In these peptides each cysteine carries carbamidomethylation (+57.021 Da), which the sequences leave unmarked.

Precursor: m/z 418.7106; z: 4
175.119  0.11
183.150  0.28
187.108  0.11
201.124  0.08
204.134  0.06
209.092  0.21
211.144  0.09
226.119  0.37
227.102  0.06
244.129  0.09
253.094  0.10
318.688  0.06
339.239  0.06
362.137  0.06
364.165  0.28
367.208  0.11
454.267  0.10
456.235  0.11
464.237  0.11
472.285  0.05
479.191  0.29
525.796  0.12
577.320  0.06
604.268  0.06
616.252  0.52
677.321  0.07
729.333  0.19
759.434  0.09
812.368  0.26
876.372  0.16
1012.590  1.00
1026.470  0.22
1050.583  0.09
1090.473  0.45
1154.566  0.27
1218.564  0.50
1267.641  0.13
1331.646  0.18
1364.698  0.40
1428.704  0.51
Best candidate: DKPLKDVM(ox)IHDCGK, 99%
Bonds covered: 10 of 13
Protein: Peptidyl-prolyl cis-trans isomerase (LOC113043173, A0A6P6JEI0)
Residues: 212-225
Observed mass: 1670.813 Da
Peak identities:
m/z 616.252: y5
m/z 1428.704: y12
m/z 1218.564: y10
m/z 1090.473: y9
m/z 1364.698: y12-CH4SO
m/z 226.119: b2-H2O
m/z 479.191: y4
m/z 183.150: internal PL-CO
m/z 364.165: y3
m/z 1154.566: y10-CH4SO
m/z 812.368: y7-CH4SO
m/z 1026.470: y9-CH4SO
m/z 729.333: y6
m/z 1331.646: y11
m/z 876.372: y7
m/z 1267.641: y11-CH4SO
m/z 187.108: y2-NH3
m/z 454.267: b4
m/z 253.094: internal HD
m/z 244.129: b2
m/z 211.144: internal PL
m/z 339.239: internal KPL
m/z 362.137: internal DVM(ox)
m/z 204.134: y2
m/z 227.102: b2-NH3

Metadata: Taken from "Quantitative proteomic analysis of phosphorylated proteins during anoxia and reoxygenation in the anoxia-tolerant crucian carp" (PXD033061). This sample is of Carassius carassius origin. The sample: material: brain; extract: phosphopeptides (TiO2 enrichment). Peptides were generated by digestion with trypsin. The mass spectrometer was Q Exactive.